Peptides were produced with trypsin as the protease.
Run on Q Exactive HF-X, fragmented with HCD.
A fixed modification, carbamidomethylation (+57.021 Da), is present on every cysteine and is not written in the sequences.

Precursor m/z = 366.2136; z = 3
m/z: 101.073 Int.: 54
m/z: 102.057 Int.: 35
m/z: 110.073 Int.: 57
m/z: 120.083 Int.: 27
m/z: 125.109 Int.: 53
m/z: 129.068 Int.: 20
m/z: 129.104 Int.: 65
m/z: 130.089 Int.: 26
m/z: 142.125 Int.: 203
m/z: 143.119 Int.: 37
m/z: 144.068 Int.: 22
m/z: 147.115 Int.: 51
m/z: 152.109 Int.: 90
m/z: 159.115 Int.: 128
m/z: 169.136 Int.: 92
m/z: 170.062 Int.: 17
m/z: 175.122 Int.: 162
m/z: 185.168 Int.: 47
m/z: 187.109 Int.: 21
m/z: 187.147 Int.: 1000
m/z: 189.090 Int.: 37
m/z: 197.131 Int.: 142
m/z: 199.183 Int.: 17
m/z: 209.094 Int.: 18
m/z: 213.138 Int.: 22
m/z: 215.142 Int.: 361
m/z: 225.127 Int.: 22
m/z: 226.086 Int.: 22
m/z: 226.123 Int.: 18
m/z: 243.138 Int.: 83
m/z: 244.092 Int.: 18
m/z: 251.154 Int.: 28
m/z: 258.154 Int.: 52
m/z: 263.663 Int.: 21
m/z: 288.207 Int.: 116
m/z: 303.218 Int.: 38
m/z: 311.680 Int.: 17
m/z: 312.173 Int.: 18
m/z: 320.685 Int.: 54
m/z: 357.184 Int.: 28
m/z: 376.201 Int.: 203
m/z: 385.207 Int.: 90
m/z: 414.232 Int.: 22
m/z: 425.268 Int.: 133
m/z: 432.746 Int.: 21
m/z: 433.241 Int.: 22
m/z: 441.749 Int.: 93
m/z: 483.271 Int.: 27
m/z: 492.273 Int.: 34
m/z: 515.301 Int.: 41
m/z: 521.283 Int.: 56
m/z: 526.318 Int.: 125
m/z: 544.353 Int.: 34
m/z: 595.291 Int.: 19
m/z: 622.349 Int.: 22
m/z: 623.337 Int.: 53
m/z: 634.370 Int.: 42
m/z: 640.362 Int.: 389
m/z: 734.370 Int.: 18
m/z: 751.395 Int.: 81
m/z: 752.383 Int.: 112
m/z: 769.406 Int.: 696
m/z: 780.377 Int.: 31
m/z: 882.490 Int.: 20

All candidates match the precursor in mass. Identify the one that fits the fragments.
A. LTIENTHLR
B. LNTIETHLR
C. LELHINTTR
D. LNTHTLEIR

Selected: A, LTIENTHLR. Matching the b and y ions to the spectrum gives 14 for A, 7 for B, 3 for C and 3 for D.

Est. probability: 0.99
Fragment assignments:
imm(E)	102.057
imm(H)	110.073
y1	175.122
a2	187.147
b2-H2O	197.131
y3++	213.138
b2	215.142
IE-H2O internal	225.127
IE internal	243.138
HL internal	251.154
y4++	263.663
y2	288.207
y5-H2O++	311.680
y5-NH3++	312.173
y5++	320.685
IEN internal	357.184
y6-H2O++	376.201
y6++	385.207
y3	425.268
y7-H2O++	432.746
y7-NH3++	433.241
y7++	441.749
y8-H2O++	483.271
y8++	492.273
y4	526.318
y5-H2O	622.349
y5-NH3	623.337
y5	640.362
y6-H2O	751.395
y6-NH3	752.383
y6	769.406
y7	882.490